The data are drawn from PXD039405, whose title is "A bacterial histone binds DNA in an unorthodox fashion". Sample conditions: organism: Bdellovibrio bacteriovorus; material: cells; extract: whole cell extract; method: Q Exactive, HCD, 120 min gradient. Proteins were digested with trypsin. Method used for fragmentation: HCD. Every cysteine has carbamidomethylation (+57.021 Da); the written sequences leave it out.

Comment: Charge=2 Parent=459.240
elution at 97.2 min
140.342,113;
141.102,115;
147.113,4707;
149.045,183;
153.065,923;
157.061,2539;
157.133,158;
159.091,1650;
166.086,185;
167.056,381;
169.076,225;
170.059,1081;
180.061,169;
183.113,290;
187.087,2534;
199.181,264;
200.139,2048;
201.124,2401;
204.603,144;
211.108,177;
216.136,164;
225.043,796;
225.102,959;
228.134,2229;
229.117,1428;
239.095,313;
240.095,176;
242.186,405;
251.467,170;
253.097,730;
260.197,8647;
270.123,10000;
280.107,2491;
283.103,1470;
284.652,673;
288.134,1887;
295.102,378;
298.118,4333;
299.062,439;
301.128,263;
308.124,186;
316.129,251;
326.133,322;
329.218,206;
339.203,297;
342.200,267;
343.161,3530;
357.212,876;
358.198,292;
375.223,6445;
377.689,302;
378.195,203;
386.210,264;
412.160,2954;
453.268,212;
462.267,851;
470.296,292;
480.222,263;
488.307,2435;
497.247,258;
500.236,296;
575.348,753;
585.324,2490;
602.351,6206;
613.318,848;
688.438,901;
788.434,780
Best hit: EWNIDLK
Confidence: confident, 99%
Mods: none
Elemental formula: C42H64N10O13
Monoisotopic mass: 916.4654 Da
Share of listed intensity explained: 63%
Organism: Bdellovibrio bacteriovorus
Observed mass: 916.465 Da
Stretches of unproven order: none
Assignments:
y1 147.113
imm. W 159.091
internal NI-28 200.139
internal ID-28 201.124
internal NI 228.134
internal ID 229.117
y2-18 242.186
y2 260.197
a2 288.134
b2-18 298.118
internal WN 301.128
b2 316.129
internal IDL 342.200
internal NID 343.161
y3-18 357.212
y3-17 358.198
y3 375.223
y6-17(2+) 386.210
b3-18 412.160
y4-18 470.296
y4 488.307
y5-17 585.324
y5 602.351
y6 788.434